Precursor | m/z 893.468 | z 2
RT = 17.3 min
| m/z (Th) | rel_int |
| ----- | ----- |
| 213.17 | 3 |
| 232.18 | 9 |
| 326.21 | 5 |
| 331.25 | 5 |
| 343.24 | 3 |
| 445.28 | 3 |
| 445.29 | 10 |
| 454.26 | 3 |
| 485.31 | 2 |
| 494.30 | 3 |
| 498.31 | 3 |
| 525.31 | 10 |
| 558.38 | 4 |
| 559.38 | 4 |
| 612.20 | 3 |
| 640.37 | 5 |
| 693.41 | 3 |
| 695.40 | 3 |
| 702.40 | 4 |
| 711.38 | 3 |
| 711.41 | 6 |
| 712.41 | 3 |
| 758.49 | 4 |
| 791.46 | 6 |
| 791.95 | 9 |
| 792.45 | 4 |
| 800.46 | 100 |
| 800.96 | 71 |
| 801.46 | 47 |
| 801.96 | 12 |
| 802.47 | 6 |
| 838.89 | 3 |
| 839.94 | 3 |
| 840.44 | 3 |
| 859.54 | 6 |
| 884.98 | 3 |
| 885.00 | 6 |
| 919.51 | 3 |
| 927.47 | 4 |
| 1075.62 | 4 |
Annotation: 232.18 -> y_2+ | 331.25 -> y_3+ | 445.29 -> y_4+ | 558.38 -> y_5+ | 758.49 -> y_7+ | 859.54 -> y_8+ | 1075.62 -> y_10+ | 702.40 -> y_13++ | 800.46 -> y_15++ | 640.37 -> b_6+ | 711.41 -> b_7+ | 927.47 -> b_9+ | 494.30 -> b_5-H2O+ | 693.41 -> b_7-H2O+ | 712.41 -> b_7+ isotope
Putative peptide: SVPVEQASETSLLNVGR (confident, 99%)
Formula: C75H128N22O28 | Calculated mass: 1784.9268 Da | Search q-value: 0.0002 | Source protein: Phosphoribosylaminoimidazole carboxylase (ADE2, P21264) | Taxon: Saccharomyces cerevisiae | Residues the ladder does not order: S1-V2, P3-V4, E5-Q6, S8-E9, S11-L12, G16-R17

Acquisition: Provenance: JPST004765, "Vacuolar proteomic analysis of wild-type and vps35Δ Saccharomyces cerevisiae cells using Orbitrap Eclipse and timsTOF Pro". The sample was sourced from Saccharomyces cerevisiae. Conditions of this sample: strain: BY4741; material: isolated vacuoles; genotype: wild type; time: stationary phase. The enzyme used for digestion was trypsin. Low-resolution MS/MS; allow 0.5 m/z on fragment masses.